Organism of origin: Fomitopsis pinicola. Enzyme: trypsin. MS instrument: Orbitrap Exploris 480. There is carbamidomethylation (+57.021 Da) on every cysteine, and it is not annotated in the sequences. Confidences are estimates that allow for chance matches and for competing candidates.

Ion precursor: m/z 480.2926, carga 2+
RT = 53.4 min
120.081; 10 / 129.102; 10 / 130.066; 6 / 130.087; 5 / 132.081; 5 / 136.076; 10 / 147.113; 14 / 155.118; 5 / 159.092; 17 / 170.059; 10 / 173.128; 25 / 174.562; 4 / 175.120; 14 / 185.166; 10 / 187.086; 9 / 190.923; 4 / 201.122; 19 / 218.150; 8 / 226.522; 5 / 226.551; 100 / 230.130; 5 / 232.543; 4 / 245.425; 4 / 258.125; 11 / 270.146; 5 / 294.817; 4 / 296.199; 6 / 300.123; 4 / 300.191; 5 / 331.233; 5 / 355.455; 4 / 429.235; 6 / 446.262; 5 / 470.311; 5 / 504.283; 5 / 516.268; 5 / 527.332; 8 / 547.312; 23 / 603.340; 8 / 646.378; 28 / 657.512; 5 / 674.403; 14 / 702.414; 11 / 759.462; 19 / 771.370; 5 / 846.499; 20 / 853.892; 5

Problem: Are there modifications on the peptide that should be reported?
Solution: No.

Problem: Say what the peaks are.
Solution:
y1 +K 147.113
y2 +A 218.150
y3 +I 331.233
y4 +D 446.262
y5 +T 547.312
y6 +V 646.378
y7 +L 759.462
y8 +S 846.499
b2 +LS 201.122
y1-H2O 129.102
y1-NH3 130.087
y4-NH3 429.235
b3-H2O 296.199
a2 173.128
int(SLV) 300.191

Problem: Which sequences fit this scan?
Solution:
* LSLVTDIAK, probability 99%

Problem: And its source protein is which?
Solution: Cobalamin-independent methionine synthase MetE C-terminal/archaeal domain-containing protein (FOMPIDRAFT_1024052, S8FE31, Fomitopsis schrenkii), residues 385 to 393.

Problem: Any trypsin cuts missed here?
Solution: It has none.

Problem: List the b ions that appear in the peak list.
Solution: b2.